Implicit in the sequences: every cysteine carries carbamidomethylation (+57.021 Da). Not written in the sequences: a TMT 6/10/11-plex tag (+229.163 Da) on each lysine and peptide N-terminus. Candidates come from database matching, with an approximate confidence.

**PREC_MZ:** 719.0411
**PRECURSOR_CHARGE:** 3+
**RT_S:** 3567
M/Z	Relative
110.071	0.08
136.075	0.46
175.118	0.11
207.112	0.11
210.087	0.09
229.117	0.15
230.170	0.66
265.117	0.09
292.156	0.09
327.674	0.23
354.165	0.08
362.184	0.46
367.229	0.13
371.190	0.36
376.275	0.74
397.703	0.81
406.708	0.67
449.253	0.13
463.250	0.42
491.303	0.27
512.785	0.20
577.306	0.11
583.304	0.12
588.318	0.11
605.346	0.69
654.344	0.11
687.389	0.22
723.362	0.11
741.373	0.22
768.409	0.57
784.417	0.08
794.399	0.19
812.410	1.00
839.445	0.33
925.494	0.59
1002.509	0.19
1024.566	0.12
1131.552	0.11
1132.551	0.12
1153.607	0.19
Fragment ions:
y1 376.275
y2 491.303
y3 605.346
y4 768.409
y5 839.445
y6 1002.509
y7 1131.552
b1 367.229
b3 583.304
b3^2 292.156
b4 654.344
b4^2 327.674
b5 741.373
b5^2 371.190
b6 812.410
b6^2 406.708
b7 925.494
b7^2 463.250
b8 1024.566
b8^2 512.785
b9 1153.607
b9^2 577.306
y3-NH3 588.318
b5-H2O 723.362
b5-H2O^2 362.184
b6-H2O 794.399
b6-H2O^2 397.703
a6 784.417
int(VE) 229.117
immonium H 110.071
immonium Y 136.075
cleaved tag 230.170
y7 M+1 1132.551
Peptide: HSEASAIVEYAYNDK
Match probability: 0.99
Could also be: none
Modified residues: only the fixed ones | Chemical formula: C90[13C]8H149N21[15N]2O31 | Theoretical neutral mass: 2154.0999 Da | Bonds covered: 13 of 14 | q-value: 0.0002 | Observed mass: 2154.101 Da | Order not fixed by the main ion series: S2-E3

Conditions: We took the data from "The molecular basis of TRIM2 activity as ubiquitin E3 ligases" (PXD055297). Species listed for the study: Homo sapiens and Mus musculus. Experimental condition: method: TMT isobaric labelling, high pH reversed-phase fractionation, nanoLC-MS/MS DDA; fraction: fraction 10. Proteins were proteolysed with trypsin. Dissociation method: HCD.